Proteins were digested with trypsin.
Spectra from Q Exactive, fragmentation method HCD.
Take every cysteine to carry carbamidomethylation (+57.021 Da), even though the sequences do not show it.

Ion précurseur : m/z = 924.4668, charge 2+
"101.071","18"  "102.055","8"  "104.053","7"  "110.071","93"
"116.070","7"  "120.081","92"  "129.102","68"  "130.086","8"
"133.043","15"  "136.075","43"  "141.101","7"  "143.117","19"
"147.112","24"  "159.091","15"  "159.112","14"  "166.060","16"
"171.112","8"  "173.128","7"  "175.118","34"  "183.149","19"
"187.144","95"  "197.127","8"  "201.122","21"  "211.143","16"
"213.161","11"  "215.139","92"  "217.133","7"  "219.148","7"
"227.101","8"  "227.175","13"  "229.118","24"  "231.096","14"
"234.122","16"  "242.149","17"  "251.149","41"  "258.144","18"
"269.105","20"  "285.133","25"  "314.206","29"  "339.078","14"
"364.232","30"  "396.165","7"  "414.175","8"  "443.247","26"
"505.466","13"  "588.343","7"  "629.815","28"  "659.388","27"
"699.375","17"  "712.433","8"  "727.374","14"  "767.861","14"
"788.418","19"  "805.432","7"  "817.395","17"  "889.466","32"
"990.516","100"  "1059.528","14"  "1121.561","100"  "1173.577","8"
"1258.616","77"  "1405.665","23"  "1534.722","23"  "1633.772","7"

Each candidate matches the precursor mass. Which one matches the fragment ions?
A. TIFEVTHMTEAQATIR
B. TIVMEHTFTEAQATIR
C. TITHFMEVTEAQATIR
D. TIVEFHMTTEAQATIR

Select D (TIVEFHMTTEAQATIR). b and y ions matched in the spectrum: 10 for A, 11 for B, 8 for C and 18 for D.

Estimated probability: 0.99
Assigned peaks: y9 at 990.516; y10 at 1121.561; a2 at 187.144; H immonium at 110.071; b2 at 215.139; F immonium at 120.081; y11 at 1258.616; y1 at 175.118; y8 at 889.466; b3 at 314.206; y11++ at 629.815; y6 at 659.388; b4 at 443.247; internal FH at 285.133; internal VE at 229.118; y13 at 1534.722; y12 at 1405.665; internal VE-CO at 201.122; internal HM at 269.105; y7 at 788.418; Q immonium at 101.071; y14++ at 817.395; a6 at 699.375; internal TE at 231.096; y13++ at 767.861; b6 at 727.374; E immonium at 102.055; b2-H2O at 197.127; internal EFH at 414.175; y14 at 1633.772; internal EFH-H2O at 396.165; M immonium at 104.053; y5 at 588.343